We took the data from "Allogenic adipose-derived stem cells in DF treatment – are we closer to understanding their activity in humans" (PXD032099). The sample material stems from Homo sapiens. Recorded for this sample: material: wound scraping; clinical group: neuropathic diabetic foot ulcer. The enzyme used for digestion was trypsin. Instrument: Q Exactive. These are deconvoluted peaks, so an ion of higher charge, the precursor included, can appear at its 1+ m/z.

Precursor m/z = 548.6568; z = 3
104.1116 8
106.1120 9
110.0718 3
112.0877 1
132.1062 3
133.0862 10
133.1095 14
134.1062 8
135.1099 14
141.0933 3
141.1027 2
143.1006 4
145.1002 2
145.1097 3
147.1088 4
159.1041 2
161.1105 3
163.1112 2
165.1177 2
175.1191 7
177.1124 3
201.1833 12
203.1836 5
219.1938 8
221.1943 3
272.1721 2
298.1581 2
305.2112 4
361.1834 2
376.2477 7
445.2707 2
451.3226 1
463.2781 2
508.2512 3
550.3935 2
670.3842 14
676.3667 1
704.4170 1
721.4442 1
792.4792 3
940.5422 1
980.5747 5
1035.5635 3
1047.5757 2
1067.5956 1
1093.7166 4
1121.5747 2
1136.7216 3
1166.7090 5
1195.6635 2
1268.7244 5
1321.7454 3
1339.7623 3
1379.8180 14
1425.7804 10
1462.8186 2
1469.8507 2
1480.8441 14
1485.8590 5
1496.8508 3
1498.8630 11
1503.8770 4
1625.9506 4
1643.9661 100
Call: (+304.21)-ASLQK(+304.21)FGER
Estimated probability: 70%
Lower-ranked matches: (+304.21)-ASIQK(+304.21)FGER (10%)
Measured neutral mass: 1642.949 Da
Peaks accounted for (first sequence): y1 = 175.1191 | y3 = 361.1834 | y4 = 508.2512 | y5 = 940.5422 | y8 = 1268.7244 | b1 = 376.2477 | b2 = 463.2781 | b4 = 704.4170 | b5 = 1136.7216 | b8 = 1469.8507 | b2-H2O = 445.2707 | precursor = 1643.9661 | imm R-NH3 = 112.0877 | whole tag = 305.2112